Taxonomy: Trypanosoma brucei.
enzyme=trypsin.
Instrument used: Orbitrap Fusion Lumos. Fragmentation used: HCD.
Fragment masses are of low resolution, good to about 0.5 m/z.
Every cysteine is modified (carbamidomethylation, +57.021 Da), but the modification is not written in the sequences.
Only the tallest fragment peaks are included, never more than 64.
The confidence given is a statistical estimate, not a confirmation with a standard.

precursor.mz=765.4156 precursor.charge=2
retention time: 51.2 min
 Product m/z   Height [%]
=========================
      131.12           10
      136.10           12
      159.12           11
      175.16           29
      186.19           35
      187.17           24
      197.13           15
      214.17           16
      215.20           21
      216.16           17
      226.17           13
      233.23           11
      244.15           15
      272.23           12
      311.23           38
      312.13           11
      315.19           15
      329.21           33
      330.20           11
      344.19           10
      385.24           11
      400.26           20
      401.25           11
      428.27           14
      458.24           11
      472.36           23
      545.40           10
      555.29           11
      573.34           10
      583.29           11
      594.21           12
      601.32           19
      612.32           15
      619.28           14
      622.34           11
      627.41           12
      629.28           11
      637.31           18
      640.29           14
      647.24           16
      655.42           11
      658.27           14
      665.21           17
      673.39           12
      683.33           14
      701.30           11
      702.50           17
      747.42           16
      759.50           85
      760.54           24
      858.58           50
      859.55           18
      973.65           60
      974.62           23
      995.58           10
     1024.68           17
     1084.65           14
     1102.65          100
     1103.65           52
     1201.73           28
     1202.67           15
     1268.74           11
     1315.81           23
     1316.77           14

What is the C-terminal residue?
R, that is, arginine.

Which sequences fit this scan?
LTNVEDVGTEALLR (prob. 99%)

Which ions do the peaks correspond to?
mz,ion
1102.65,y10
759.50,y7
973.65,y9
1103.65,y10 13C
858.58,y8
311.23,b3-18
329.21,b3
175.16,y1
1201.73,y11
760.54,y7 13C
974.62,y9 13C
1315.81,y12
472.36,y4
215.20,b2
400.26,a4
601.32,y5 or y11(2+)
859.55,y8 13C
702.50,y6
1202.67,y11 13C
197.13,b2-18
1084.65,y10-18
428.27,b4
1316.77,y12 13C
655.42,b6-17

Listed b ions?
b2, b3 and b4.

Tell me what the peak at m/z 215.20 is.
You are looking at b2 at m/z 215.20, which corresponds to the first 2 residues (LT), charge 1+.

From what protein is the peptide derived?
Uncharacterized protein (Tb11.01.4590, Q382Q7), residues 95 to 108.